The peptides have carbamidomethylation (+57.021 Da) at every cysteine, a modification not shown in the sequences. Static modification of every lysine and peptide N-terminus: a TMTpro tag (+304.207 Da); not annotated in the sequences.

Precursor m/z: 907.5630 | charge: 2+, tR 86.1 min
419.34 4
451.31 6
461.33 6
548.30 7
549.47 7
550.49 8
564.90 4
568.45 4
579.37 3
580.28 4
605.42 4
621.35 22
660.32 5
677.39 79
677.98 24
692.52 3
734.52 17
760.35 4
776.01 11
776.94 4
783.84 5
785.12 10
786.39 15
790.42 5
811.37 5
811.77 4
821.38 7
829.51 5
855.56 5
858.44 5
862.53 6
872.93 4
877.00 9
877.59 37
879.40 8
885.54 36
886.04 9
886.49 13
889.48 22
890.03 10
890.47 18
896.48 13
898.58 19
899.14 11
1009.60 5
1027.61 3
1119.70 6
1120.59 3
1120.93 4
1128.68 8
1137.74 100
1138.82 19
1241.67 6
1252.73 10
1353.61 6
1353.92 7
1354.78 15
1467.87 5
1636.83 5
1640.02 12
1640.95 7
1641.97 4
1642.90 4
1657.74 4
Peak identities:
- y8, 896.48
- y9, 1009.60
- y10, 1137.74
- y11, 1252.73
- y12, 1353.92
- b1, 461.33
- b3, 677.39
- b7, 1128.68
- b8, 1241.67
- b8 2+, 621.35
- b9, 1354.78
- b10, 1467.87
- b10 2+, 734.52
- b11 2+, 785.12
- b12, 1640.02
- y10-H2O, 1119.70
- b3-NH3, 660.32
- b11-H2O 2+, 776.01
- parent-H2O 2+, 898.58
- y10-H2O isotope, 1120.59
- y10 isotope, 1138.82
- b12 isotope, 1640.95
Likeliest peptide: RTDQLPIILLTAR
How sure: almost certain, 99%
Modified residues: only the fixed ones; Formula: C75[13C]7H145N21[15N]2O22; Calculated mass: 1813.1110 Da; Intensity explained: 52%; Cleavages seen: 11 of 12; Residues whose order the peaks leave open: P6-I7

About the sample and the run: Sample source (organism): Streptomyces formicae. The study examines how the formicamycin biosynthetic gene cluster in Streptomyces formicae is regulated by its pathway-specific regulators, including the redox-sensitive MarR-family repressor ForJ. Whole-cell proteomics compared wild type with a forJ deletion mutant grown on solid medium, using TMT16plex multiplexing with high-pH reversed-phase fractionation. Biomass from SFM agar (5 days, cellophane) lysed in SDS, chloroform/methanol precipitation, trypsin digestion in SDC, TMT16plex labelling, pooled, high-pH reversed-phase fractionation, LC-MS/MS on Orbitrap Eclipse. Experimental condition: material: whole-cell biomass; medium: SFM agar; time: 5 days growth. The proteins had been digested by trypsin. Instrument used: Orbitrap Eclipse. Fragmentation used: CID. The fragment scans are low resolution (about ±0.5 m/z).